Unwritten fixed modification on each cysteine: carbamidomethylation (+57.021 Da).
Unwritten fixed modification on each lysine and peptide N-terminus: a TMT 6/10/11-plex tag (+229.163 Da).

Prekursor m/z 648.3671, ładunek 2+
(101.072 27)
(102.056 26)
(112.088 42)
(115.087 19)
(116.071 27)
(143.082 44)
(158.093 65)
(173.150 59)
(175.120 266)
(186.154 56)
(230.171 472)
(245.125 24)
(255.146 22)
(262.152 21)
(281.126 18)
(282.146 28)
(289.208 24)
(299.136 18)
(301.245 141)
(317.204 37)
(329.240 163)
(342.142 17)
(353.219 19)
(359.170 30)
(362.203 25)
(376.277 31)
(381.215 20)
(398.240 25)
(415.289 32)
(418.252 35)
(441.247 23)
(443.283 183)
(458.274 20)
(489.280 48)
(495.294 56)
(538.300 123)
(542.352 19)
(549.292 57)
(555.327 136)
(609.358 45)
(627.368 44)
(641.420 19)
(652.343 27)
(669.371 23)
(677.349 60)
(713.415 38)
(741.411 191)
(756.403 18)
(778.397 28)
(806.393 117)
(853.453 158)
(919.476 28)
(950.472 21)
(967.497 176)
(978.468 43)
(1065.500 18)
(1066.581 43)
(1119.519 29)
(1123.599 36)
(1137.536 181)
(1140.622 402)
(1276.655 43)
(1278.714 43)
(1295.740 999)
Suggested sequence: VNPSNPPSVR [almost certain, 98%]
Modified residues: only the fixed ones | Calculated monoisotopic mass: 1294.7196 Da | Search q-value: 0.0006 | Taxon: Cupriavidus necator | Peptide ends: one end was not made by the enzyme | Residues the ladder does not order: P7-V9
Peak annotations: 175.120 [y1], 458.274 [y4], 555.327 [y5], 669.371 [y6], 756.403 [y7], 853.453 [y8], 967.497 [y9], 329.240 [b1], 443.283 [b2], 627.368 [b4], 741.411 [b5], 158.093 [y1-NH3], 441.247 [y4-NH3], 538.300 [y5-NH3], 652.343 [y6-NH3], 950.472 [y9-NH3], 609.358 [b4-H2O], 301.245 [a1], 415.289 [a2], 713.415 [a5], 1295.740 [p], 281.126 [internal-NPS-H2O], 282.146 [internal-PPS], 299.136 [internal-NPS], 381.215 [internal-PPSV], 112.088 [imm. R-NH3], 230.171 [cleaved tag]

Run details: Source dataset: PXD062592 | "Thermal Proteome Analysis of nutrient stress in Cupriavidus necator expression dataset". The biological source of the sample is Cupriavidus necator H16. Recorded for this sample: strain: H16; material: cells. The peptides result from digestion with trypsin. Acquisition instrument: Q Exactive. Fragment peaks have been charge-reduced to 1+ wherever their charge could be determined.